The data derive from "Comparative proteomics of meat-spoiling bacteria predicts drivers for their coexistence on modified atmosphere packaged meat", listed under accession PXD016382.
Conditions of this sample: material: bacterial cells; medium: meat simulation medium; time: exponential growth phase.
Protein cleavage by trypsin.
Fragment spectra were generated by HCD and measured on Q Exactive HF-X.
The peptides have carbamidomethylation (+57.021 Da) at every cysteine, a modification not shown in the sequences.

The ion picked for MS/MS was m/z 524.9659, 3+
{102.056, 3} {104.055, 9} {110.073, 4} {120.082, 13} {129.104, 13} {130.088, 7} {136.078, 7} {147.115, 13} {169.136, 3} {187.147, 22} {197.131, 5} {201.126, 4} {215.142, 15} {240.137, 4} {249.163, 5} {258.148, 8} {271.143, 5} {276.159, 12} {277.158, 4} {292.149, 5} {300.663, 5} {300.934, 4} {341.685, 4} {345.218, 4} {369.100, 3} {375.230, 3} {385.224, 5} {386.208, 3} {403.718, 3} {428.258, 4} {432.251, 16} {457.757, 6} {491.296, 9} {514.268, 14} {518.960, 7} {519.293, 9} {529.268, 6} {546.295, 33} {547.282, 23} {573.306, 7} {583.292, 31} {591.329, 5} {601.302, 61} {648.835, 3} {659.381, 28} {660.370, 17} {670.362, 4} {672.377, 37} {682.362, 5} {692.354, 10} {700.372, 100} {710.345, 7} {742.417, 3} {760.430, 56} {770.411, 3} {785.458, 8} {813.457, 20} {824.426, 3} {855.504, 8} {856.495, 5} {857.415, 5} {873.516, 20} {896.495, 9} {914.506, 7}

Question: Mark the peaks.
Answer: {"y1": 147.115, "y2": 276.159, "y3": 375.230, "y4": 432.251, "y5": 546.295, "y6": 659.381, "y7": 760.430, "y8": 873.516, "b3": 385.224, "b4": 514.268, "b5": 601.302, "b6": 700.372, "b7": 813.457, "b8": 914.506, "b8^2+": 457.757, "y1-H2O": 129.104, "y1-NH3": 130.088, "y2-H2O": 258.148, "y5-NH3": 529.268, "y7-H2O": 742.417, "y8-H2O": 855.504, "y8-NH3": 856.495, "y8-H2O^2+": 428.258, "b2-NH3^2+": 120.082, "b5-H2O": 583.292, "b5-H2O^2+": 292.149, "b6-H2O": 682.362, "b6-H2O^2+": 341.685, "b8-H2O": 896.495, "a5": 573.306, "a6": 672.377, "a7": 785.458, "parent-H2O^3+": 518.960, "parent-NH3^3+": 519.293, "LT-CO internal": 187.147, "LT-H2O internal": 197.131, "LT internal": 215.142, "NGV internal": 271.143, "TING internal": 386.208, "immonium E": 102.056}

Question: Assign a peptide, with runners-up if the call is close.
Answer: RVEESVLTINGVEK
Certainty: 0.99

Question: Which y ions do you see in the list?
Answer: y1, y2, y3, y4, y5, y6, y7 and y8.

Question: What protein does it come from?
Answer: Copper chaperone CopZ (RAK27_05975, A0AAW9K1G3, Carnobacterium maltaromaticum), residues 19 to 32.